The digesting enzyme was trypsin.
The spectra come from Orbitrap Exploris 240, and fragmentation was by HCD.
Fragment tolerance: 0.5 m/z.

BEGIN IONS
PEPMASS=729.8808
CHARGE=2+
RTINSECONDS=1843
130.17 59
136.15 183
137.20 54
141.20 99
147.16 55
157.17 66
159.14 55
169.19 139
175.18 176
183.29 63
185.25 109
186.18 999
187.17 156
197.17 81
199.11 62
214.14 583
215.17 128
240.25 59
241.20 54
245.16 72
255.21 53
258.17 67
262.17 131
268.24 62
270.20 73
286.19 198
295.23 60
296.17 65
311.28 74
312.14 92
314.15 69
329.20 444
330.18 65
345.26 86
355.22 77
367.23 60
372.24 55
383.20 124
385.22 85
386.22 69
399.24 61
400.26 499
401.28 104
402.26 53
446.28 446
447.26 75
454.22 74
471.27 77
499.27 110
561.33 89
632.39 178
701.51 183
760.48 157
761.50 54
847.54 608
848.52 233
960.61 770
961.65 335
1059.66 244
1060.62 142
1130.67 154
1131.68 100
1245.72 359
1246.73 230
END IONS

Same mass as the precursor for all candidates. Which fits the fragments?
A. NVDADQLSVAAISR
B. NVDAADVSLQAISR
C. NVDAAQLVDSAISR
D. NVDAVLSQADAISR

NVDAVLSQADAISR, choice D. Ion matches (b and y): 9 for A, 10 for B, 10 for C and 15 for D.

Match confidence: 0.99
Matched peaks:
* 157.17 = y1-18
* 175.18 = y1
* 186.18 = a2
* 197.17 = b2-17
* 214.14 = b2
* 245.16 = y2-17
* 262.17 = y2
* 311.28 = b3-18
* 312.14 = b3-17
* 329.20 = b3
* 372.24 = a4
* 383.20 = b4-17
* 400.26 = b4
* 401.28 = b4 isotope
* 446.28 = y4
* 447.26 = y4 isotope
* 471.27 = a5
* 499.27 = b5
* 561.33 = y5
* 632.39 = y6
* 760.48 = y7
* 761.50 = y7 isotope
* 847.54 = y8
* 848.52 = y8 isotope
* 960.61 = y9
* 961.65 = y9 isotope
* 1059.66 = y10
* 1060.62 = y10 isotope
* 1130.67 = y11
* 1131.68 = y11 isotope
* 1245.72 = y12
* 1246.73 = y12 isotope